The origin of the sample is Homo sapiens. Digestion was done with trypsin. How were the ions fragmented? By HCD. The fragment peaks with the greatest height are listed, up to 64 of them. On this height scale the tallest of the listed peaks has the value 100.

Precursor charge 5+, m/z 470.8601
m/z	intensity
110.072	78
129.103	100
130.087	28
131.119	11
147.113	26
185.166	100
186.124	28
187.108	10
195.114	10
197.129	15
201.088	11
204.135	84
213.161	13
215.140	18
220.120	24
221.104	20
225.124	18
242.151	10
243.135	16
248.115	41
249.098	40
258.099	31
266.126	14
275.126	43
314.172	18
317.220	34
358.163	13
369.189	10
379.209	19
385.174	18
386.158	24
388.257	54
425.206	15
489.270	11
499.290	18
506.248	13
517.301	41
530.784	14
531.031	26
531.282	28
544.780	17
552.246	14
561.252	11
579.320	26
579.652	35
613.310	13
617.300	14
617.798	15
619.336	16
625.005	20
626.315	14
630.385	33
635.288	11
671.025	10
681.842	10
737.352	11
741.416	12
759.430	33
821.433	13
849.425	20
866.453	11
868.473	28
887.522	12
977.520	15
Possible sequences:
#1 VIQHHPDRHETLKELEALGK [near certain, 99%]
Monoisotopic mass: 2349.2553 Da
Error: +3.7 ppm
Share of listed intensity explained: 66%
Cleavages seen: 11 of 19
Protein: THO complex subunit 7 (THOC7, Q6I9Y2)
Observed mass: 2349.264 Da
Annotation: 110.07 Imm-H, 129.10 y1-H2O, 130.09 y1-NH3, 147.11 y1, 185.17 a2, 186.12 y2-H2O, 187.11 y2-NH3, 197.13 int TL-H2O, 201.09 int EA, 204.14 y2, 213.16 b2, 215.14 int TL, 225.12 int EL-H2O, 242.15 int IQ, 243.14 int EL, 266.13 int QH, 275.13 int HH, 314.17 int LEA, 317.22 y3, 369.19 int PDR, 379.21 int IQH, 388.26 y4, 499.29 y5-H2O, 506.25 int HPDR, 517.30 y5, 579.32 y15+++, 579.65 y15+++ isotope, 625.01 y16+++, 630.39 y6, 635.29 int PDRHE, 741.42 y7-H2O, 759.43 y7, 868.47 y15++, 887.52 y8